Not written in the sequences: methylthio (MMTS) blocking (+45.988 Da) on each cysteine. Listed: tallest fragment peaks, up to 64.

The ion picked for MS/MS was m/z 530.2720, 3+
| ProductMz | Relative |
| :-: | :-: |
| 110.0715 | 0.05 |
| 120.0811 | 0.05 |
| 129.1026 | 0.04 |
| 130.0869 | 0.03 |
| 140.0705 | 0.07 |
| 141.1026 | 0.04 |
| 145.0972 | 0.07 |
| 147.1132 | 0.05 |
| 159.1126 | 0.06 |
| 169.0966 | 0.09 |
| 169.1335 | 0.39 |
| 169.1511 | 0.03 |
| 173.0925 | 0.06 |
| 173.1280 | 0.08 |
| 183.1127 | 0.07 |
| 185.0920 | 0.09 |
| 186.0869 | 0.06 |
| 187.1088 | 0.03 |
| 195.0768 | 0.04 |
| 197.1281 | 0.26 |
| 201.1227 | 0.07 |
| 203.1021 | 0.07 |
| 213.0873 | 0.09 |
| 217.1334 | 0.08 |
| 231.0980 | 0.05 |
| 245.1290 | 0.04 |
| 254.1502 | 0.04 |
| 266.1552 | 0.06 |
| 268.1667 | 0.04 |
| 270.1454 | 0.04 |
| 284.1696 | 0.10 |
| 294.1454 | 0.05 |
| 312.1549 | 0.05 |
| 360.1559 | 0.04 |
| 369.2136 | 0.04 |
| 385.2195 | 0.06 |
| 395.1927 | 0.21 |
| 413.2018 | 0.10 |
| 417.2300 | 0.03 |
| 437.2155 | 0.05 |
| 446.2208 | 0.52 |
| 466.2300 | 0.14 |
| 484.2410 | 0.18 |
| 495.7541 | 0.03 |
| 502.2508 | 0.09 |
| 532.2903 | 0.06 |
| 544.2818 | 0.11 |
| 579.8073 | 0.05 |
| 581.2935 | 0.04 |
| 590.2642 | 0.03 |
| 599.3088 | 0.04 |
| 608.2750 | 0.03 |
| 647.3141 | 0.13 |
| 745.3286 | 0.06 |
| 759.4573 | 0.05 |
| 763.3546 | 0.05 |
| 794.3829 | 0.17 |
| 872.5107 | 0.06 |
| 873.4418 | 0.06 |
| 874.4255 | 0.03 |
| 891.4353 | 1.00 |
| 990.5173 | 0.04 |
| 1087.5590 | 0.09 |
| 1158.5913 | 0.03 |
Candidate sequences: {"ETVTAPVPFDFTHK": "99%"}
Calculated mass: 1587.7933 Da
Mass error: +0.5 ppm
Intensity explained: 81%
Backbone bonds with an ion: 11 of 13
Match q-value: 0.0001
Neutral mass: 1587.794 Da
Order taken from the database: E1-T2, V3-T4
Ions assigned:
ion	m/z
Imm-H	110.0715
Imm-F	120.0811
y1-H2O	129.1026
y1-NH3	130.0869
internal-AP-CO	141.1026
internal-TA-CO	145.0972
y1	147.1132
internal-AP	169.0966
internal-PV-CO	169.1335
internal-TA	173.0925
internal-TV-CO	173.1280
internal-TV-H2O	183.1127
internal-PV	197.1281
internal-TV	201.1227
a2	203.1021
b2-H2O	213.0873
internal-PF-CO	217.1334
b2	231.0980
internal-PF	245.1290
internal-APV	268.1667
internal-TAP	270.1454
y2	284.1696
b3-H2O	312.1549
internal-PFD	360.1559
internal-VTAP	369.2136
y3	385.2195
b4-H2O	413.2018
y7-H2O^2	437.2155
y7^2	446.2208
b5-H2O	484.2410
y8^2	495.7541
b5	502.2508
y4	532.2903
y9^2	544.2818
y10^2	579.8073
b6-H2O	581.2935
b6	599.3088
internal-PFDFT	608.2750
y5	647.3141
internal-PFDFTH	745.3286
y6	794.3829
y7	891.4353
y8	990.5173
y9	1087.5590
y10	1158.5913

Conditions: This sample is of Rattus norvegicus origin. Conditions of this sample: strain: BXH6 recombinant inbred; material: liver; genotype: wild type. Protease: trypsin. MS/MS on Orbitrap Exploris 480, fragmentation by HCD.